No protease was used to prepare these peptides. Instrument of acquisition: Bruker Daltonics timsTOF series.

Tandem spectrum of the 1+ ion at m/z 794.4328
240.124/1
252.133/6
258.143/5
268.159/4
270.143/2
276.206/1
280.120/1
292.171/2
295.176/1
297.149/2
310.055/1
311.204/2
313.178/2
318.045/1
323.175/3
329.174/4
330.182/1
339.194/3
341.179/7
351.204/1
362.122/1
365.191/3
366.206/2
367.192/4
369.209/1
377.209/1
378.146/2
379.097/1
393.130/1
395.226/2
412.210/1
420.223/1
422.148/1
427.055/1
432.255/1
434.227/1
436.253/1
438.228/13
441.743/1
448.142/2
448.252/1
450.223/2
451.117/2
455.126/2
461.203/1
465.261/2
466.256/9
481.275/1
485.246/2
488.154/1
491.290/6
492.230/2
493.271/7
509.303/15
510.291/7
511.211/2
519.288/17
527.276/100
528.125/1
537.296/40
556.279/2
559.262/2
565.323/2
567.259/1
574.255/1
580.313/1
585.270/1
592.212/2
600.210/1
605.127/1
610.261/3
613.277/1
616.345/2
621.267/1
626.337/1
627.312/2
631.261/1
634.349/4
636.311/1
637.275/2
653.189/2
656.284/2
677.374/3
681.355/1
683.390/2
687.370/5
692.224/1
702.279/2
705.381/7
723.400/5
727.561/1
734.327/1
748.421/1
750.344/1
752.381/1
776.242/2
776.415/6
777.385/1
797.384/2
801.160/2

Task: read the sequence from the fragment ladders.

The precursor at m/z 794.4328, charge 1+, has a neutral mass of 793.426 Da.

y series | from C-terminus | start H2O + H+ (19.018):
y(n) 258.143: +239.125 = a gap of unknown composition
y(n) 329.174: +71.031 = A
y(n) 527.276: +198.102 = a gap consistent with P + T
y(n) 626.337: +99.061 = V
y(n) 723.400: +97.063 = P
Final y -> MH+: 71.03 = A

b series (read from the N-terminus; start 1.007, a proton):
b(n) 268.159: +267.152 = a gap of unknown composition
b(n) 466.256: +198.097 = a gap consistent with P + T
b(n) 537.296: +71.040 = A
b(n) 634.349: +97.053 = P
b(n) 705.381: +71.032 = A
Going from the last b ion to the whole peptide (MH+ minus water): 71.04 = A

So far the sequence reads APV[gap 198.097]APAA, with masses in place of the unread parts.

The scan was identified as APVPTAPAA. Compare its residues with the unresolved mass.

PT accounts for the 198.097 gap (calc. 198.100).
The whole peptide comes to 793.433 Da, against 793.426 measured.

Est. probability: 99%
Assigned peaks:
- 527.276: y6
- 537.296: b6
- 519.288: b6-H2O
- 509.303: a6
- 438.228: int(PTAPA)
- 466.256: b5
- 705.381: b8
- 341.179: int(TAPA)
- 252.133: int(PTA-H2O)
- 776.415: precursor-H2O
- 723.400: y8
- 258.143: y3
- 687.370: b8-H2O
- 329.174: y4
- 634.349: b7
- 367.192: int(PTAP)
- 268.159: b3
- 616.345: b7-H2O
- 395.226: int(PVPT)
- 270.143: int(PTA)
- 448.252: b5-H2O
- 330.182: y4 isotope
- 369.209: int(VPTA)
- 626.337: y7
- 777.385: precursor-NH3
- 412.210: y5-H2O